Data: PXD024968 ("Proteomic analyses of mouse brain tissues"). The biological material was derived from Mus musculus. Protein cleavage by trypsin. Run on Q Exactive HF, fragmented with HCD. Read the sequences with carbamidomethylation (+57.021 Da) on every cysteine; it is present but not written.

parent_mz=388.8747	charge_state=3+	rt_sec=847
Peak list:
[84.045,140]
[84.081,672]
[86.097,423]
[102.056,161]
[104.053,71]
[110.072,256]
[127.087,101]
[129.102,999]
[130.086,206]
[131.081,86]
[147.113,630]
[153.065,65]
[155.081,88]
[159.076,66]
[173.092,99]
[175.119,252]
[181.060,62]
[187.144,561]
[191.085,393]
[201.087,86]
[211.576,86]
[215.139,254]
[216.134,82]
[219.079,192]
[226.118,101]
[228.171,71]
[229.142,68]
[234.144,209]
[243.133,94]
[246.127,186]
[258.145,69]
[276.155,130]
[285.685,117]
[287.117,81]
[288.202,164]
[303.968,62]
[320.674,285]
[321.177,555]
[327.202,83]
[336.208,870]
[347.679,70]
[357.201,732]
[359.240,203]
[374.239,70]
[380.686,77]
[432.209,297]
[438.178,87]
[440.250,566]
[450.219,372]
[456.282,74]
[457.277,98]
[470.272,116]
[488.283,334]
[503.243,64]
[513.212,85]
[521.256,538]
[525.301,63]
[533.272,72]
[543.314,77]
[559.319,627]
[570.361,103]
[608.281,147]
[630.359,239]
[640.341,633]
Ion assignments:
| m/z | ion |
|---|---|
| 147.11 | y1 |
| 234.14 | y2 |
| 321.18 | y3 |
| 450.22 | y4 |
| 521.26 | y5 |
| 533.27 | y10++ |
| 228.17 | b2 |
| 456.28 | b4 |
| 129.10 | y1-H2O |
| 130.09 | y1-NH3 |
| 216.13 | y2-H2O |
| 432.21 | y4-H2O |
| 503.24 | y5-H2O |
| 84.05 | imm E-H2O |
| 84.08 | imm K-NH3 |
| 86.10 | imm L/I |
| 102.06 | imm E |
Assignment: VKIDTSAESSK (prob. 99%)
Mods: none
Monoisotopic mass: 1163.6034 Da
Precursor mass error: -1.0 ppm
Intensity explained: 37%
Cleavages seen: 8 of 10
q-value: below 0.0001
Protein's organism: Mus musculus
Measured neutral mass: 1163.602 Da
Order not fixed by the main ion series: I3-D4, T5-S6
Probably co-isolated: M[Oxidation]AAEALR [z=2] - y1 175.12, b2 219.08, y2 288.20, y3 359.24, y4 488.28, y5 559.32, y6 630.36